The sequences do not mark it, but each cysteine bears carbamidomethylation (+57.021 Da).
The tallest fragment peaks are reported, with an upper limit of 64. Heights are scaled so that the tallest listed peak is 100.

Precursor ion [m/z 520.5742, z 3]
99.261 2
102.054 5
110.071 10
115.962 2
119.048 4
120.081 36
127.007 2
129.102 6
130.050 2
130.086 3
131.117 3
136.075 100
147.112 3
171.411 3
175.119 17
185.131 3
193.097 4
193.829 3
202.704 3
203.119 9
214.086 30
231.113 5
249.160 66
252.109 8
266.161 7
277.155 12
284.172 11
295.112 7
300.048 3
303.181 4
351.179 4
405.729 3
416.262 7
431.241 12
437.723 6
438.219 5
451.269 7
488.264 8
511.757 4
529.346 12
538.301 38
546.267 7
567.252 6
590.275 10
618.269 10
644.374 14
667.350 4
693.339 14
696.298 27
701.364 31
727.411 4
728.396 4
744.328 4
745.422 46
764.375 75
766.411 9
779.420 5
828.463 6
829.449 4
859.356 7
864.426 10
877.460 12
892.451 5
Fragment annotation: y1 (175.119) | y3 (451.269) | y4 (538.301) | y5 (701.364) | y6 (864.426) | b2 (252.109) | b3 (351.179) | b5 (567.252) | b6 (696.298) | b7 (859.356) | immonium E (102.054) | immonium H (110.071) | immonium Y (136.075)
Plausible peptides:
#1 HNVSEEYYSYLR - secure
Modified residues: none | Theoretical neutral mass: 1558.7052 Da | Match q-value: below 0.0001 | Observed mass: 1558.701 Da | Residues whose order the peaks leave open: H1-N2, S4-E5, Y10-L11
Likely interfering peptide: FM[Oxidation]TDLLQR, 2+, precursor 520.27. Ions: b2 (295.112) | y2 (303.181) | y3 (416.262) | y4 (529.346) | y5 (644.374) | y6 (745.422)

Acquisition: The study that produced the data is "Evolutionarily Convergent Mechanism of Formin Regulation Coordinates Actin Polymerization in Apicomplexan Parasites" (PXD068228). The sample was prepared from Toxoplasma gondii ME49. The sample: strain: ME49; extract: in-gel tryptic digest. The digesting enzyme was trypsin. For these measurements the instrument was Orbitrap Eclipse.